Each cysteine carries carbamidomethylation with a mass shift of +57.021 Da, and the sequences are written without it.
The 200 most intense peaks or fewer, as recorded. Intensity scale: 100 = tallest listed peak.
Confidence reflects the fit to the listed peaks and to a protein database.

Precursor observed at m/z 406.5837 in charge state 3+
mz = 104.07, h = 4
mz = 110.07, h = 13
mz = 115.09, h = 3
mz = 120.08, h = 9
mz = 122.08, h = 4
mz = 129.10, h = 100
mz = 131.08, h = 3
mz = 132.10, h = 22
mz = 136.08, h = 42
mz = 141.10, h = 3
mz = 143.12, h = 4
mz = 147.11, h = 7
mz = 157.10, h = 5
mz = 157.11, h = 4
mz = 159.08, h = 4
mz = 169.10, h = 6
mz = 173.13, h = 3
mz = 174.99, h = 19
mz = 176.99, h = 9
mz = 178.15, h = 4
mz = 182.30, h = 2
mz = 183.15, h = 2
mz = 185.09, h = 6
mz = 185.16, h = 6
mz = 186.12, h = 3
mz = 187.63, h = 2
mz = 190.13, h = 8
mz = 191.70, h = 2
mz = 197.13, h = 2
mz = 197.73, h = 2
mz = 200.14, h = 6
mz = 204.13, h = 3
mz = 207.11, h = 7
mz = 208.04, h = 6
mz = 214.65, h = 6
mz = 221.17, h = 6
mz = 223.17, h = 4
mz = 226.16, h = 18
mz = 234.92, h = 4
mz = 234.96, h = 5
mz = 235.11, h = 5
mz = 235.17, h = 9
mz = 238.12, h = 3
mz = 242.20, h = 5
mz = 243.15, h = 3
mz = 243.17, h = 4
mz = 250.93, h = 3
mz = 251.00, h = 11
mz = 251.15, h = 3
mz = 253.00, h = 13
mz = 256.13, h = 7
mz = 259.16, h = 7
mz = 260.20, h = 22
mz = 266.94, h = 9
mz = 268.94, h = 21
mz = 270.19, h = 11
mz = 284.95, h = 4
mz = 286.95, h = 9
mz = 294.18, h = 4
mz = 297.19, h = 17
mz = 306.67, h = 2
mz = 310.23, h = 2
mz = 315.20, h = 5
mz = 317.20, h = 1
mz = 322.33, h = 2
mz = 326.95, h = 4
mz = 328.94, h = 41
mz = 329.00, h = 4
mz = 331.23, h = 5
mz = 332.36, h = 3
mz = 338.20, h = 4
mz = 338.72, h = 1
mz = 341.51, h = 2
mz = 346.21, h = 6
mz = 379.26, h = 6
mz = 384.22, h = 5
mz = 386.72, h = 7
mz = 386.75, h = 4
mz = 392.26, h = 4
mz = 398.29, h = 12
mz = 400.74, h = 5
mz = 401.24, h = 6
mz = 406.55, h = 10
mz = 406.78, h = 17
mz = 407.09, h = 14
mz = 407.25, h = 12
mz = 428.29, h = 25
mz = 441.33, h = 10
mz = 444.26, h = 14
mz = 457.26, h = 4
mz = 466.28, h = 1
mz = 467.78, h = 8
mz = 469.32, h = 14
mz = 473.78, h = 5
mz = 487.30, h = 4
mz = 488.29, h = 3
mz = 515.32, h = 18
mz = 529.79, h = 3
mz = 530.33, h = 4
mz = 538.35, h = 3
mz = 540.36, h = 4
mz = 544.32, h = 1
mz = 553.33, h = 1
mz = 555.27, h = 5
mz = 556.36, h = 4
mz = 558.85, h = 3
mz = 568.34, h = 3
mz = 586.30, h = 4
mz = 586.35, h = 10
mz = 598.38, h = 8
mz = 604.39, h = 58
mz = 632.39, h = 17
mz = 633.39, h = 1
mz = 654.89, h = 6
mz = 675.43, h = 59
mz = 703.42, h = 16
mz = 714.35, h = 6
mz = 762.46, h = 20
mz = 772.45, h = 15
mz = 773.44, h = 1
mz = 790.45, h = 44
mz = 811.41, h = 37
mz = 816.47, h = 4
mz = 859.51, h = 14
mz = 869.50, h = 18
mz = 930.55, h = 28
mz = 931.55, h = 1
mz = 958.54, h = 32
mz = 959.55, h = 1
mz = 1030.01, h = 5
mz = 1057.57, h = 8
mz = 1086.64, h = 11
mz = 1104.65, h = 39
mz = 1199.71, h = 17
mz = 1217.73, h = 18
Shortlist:
* RLKAYASPAKL	high, 99%
Formula: C56H96N16O14; Theoretical neutral mass: 1216.7292 Da; Intensity explained: 46%; Backbone bonds with an ion: 9 of 10; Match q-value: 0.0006; Measured neutral mass: 1216.729 Da; Order not shown by the fragments: R1-L2
Fragment matches: a(6) 675.43 | a(5) 604.39 | b(7) 790.45 | Imm-Y 136.08 | b(9) 958.54 | a(9) 930.55 | y(4) 428.29 | y(2) 260.20 | y(1) 132.10 | a(7) 762.46 | b(4)-H2O++ 226.16 | b(8)-H2O 869.50 | p 1217.73 | y(5) 515.32 | b(5) 632.39 | internal PAK 297.19 | b(6) 703.42 | b(7)-H2O 772.45 | b(8)++ 444.26 | b(4) 469.32 | b(3) 398.29 | b(10) 1086.64 | b(2) 270.19 | a(4) 441.33 | y(6) 586.35 | b(4)++ 235.17 | b(7)-H2O++ 386.72 | internal ASP 256.13 | y(4)++ 214.65 | y(3) 331.23 | internal SPAK 384.22 | a(2) 242.20 | y(2)-NH3 243.17 | y(6)-H2O 568.34 | internal ASP-H2O 238.12 | b(9) isotope 959.55 | b(7)-H2O isotope 773.44 | b(5) isotope 633.39 | a(9) isotope 931.55

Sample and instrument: Source organism: Homo sapiens. Enzyme field: none; sample not digested. MS used: Orbitrap Fusion Lumos.